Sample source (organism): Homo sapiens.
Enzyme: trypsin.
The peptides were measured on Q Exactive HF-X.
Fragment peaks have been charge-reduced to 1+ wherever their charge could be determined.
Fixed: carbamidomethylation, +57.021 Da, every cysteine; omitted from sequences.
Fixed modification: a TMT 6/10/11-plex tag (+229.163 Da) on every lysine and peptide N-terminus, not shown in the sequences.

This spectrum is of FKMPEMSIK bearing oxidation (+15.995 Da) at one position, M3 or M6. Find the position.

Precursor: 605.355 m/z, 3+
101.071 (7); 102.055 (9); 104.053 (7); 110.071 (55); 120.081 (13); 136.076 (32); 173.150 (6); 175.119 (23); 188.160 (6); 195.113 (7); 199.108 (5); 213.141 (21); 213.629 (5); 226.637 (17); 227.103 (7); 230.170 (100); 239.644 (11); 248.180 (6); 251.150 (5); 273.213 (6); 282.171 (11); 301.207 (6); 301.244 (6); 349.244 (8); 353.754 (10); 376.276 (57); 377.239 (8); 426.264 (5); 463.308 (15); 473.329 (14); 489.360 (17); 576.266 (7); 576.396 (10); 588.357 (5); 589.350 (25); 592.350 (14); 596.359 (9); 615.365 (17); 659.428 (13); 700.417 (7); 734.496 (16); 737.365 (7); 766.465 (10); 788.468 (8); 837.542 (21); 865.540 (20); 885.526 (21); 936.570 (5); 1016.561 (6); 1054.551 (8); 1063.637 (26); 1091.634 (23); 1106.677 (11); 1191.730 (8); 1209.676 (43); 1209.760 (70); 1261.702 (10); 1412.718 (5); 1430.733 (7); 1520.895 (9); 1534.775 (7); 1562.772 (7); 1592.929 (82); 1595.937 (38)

M6 is the site: FKMPEM(+15.99)SIK. The observation of b3 at 865.540 and b5 at 1091.634 is consistent with M6 and inconsistent with M3.

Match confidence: 99%
Annotated peaks: tag ion (230.170) | y1 (376.276) | a5 (1063.637) | b5 (1091.634) | a3 (837.542) | y6-CH4SO (885.526) | b3 (865.540) | y2 (489.360) | b2 (734.496) | imm(F) (120.081) | y4-CH4SO (659.428) | b7-CH4SO (1261.702) | y3 (576.396) | imm(E) (102.055) | a1 (349.244) | b1 (377.239) | y5-CH4SO (788.468) | imm(M) (104.053) | y7-CH4SO (1016.561)